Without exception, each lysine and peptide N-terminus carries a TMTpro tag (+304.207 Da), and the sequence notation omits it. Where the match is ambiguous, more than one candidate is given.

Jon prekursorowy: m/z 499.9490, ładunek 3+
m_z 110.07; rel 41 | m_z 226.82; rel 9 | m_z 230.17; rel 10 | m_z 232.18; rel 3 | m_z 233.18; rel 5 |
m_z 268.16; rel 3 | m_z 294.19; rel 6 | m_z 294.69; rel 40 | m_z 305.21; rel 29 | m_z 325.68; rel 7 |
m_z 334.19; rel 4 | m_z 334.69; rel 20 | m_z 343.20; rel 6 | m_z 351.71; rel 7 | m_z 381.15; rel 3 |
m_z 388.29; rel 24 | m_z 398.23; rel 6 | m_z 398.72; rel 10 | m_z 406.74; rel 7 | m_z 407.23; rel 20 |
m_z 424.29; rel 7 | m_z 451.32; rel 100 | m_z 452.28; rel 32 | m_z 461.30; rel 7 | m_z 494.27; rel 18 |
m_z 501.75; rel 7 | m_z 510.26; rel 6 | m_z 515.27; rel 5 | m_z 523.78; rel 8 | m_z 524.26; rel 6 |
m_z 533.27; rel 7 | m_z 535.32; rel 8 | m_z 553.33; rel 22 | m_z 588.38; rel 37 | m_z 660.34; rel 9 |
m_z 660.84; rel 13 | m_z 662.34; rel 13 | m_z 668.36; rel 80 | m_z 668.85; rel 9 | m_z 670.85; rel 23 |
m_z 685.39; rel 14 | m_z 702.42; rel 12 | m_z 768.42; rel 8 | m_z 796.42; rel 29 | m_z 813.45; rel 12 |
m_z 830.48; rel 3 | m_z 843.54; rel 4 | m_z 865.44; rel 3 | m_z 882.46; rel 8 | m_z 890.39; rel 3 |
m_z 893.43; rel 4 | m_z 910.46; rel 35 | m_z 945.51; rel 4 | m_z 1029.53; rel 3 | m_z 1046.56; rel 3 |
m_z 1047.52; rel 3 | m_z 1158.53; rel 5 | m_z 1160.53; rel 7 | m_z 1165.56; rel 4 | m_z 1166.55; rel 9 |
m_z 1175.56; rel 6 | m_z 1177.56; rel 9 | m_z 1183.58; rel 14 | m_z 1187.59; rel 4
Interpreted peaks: 451.32 (y1 +K), 588.38 (y2 +H), 294.69 (y2^2), 702.42 (y3 +N), 351.71 (y3^2), 830.48 (y4 +Q), 945.51 (y5 +D), 1046.56 (y6 +T), 523.78 (y6^2), 452.28 (b1 +F), 553.33 (b2 +T), 668.36 (b3 +D), 796.42 (b4 +Q), 910.46 (b5 +N), 1047.52 (b6 +H), 524.26 (b6^2), 685.39 (y3-NH3), 343.20 (y3-NH3^2), 813.45 (y4-NH3), 407.23 (y4-NH3^2), 515.27 (y6-NH3^2), 535.32 (b2-H2O), 893.43 (b5-NH3), 424.29 (a1), 768.42 (a4), 882.46 (a5), 494.27 (precursor-NH3^3), 110.07 (imm H), 305.21 (cleaved tag)
Top candidate: FTDQNHK
Confidence in the match: firm
Could also be: n/a
PTMs: only the fixed ones | Bonds covered: 6 of 6 | Species: Bdellovibrio bacteriovorus | Neutral mass: 1496.825 Da | Order not shown by the fragments: none

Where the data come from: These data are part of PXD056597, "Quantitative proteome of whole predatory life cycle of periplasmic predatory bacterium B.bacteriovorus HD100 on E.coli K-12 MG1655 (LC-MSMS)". Sample species: Bdellovibrio bacteriovorus HD100. Recorded for this sample: strain: HD100 and K-12 MG1655; material: cell pellet; genotype: wild type; medium: Ca/HEPES buffer. Digest: trypsin. Instrument for these spectra: Orbitrap Fusion Lumos.